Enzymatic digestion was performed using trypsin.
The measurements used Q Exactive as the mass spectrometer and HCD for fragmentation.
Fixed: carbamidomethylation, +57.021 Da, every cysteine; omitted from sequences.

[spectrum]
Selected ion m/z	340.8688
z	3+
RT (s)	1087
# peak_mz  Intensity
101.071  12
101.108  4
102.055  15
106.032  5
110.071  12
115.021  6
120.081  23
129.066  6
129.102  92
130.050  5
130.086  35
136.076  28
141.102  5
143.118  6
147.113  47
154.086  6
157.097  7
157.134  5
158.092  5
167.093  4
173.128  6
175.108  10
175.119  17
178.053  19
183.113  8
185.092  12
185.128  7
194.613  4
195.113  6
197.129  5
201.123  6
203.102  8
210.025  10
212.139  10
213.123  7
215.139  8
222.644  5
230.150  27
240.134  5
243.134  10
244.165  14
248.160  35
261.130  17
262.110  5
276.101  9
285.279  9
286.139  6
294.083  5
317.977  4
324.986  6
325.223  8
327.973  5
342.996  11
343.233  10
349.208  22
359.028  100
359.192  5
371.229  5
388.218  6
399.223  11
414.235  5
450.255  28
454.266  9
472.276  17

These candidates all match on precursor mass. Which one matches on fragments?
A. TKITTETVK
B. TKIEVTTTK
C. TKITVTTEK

Result: B, TKIEVTTTK. Matched b and y fragment ions: 5 for A, 8 for B and 4 for C.

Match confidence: 99%
Fragment matches: 101.11 imm K; 102.06 imm E; 129.10 y1-H2O; 130.09 y1-NH3; 147.11 y1; 175.11 y3^2+; 212.14 b2-H2O; 213.12 b2-NH3; 230.15 b2; 248.16 y2; 325.22 b3-H2O; 343.23 b3; 349.21 y3; 371.23 int KIE; 450.26 y4; 454.27 b4-H2O; 472.28 b4